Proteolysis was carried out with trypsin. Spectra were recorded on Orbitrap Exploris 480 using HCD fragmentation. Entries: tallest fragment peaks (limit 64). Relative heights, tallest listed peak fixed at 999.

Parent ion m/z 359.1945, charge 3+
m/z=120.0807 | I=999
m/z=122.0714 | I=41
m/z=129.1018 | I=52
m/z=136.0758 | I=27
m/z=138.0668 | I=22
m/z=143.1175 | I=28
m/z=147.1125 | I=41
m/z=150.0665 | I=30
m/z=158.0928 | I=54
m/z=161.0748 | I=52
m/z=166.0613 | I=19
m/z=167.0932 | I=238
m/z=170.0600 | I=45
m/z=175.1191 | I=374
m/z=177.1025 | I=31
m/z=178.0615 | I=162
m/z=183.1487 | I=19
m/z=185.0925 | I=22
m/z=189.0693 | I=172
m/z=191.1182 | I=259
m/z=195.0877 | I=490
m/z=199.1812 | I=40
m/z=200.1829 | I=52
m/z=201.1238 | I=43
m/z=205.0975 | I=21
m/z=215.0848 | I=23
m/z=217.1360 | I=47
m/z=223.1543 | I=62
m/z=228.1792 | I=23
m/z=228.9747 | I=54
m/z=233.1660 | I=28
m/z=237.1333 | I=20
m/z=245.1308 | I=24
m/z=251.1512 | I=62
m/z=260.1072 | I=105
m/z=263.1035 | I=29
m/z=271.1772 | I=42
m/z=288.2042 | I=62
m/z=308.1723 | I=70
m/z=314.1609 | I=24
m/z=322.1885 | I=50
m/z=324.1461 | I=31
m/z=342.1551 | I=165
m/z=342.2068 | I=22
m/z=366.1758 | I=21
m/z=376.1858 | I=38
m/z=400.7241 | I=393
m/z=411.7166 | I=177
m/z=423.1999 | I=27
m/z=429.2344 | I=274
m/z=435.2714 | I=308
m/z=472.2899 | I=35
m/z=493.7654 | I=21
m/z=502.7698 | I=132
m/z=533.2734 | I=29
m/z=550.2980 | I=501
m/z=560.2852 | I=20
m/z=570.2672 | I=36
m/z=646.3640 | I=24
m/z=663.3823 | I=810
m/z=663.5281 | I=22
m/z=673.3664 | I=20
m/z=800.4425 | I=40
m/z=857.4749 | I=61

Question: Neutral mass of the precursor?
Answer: Multiplying (m/z − 1.00728) by 3 gives a neutral mass of 1074.562 Da.

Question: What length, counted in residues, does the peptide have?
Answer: The peptide has 9 residues.

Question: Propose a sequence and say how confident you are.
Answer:
* AFGHLDFIR (0.99)

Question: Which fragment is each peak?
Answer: 175.1191: y(1)+, 288.2042: y(2)+, 435.2714: y(3)+, 550.2980: y(4)+, 663.3823: y(5)+, 800.4425: y(6)+, 400.7241: y(6)++, 429.2344: y(7)++, 502.7698: y(8)++, 158.0928: y(1)-NH3+, 271.1772: y(2)-NH3+, 533.2734: y(4)-NH3+, 493.7654: y(8)-H2O++, 191.1182: a(2)+, 167.0932: internal GH-CO, 177.1025: internal FG-CO, 195.0877: internal GH, 205.0975: internal FG, 223.1543: internal HL-CO, 251.1512: internal HL, 263.1035: internal DF, 308.1723: internal GHL, 342.1551: internal FGH, 366.1758: internal HLD, 376.1858: internal LDF, 423.1999: internal GHLD, 120.0807: imm. F

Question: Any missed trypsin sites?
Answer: The peptide contains none.

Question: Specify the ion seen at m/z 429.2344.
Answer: m/z 429.2344 is identified as y(7)++, representing the last 7 residues (GHLDFIR), charge 2+.

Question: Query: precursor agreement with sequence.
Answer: With a calculated m/z of 359.1943, the error comes to +0.6 ppm.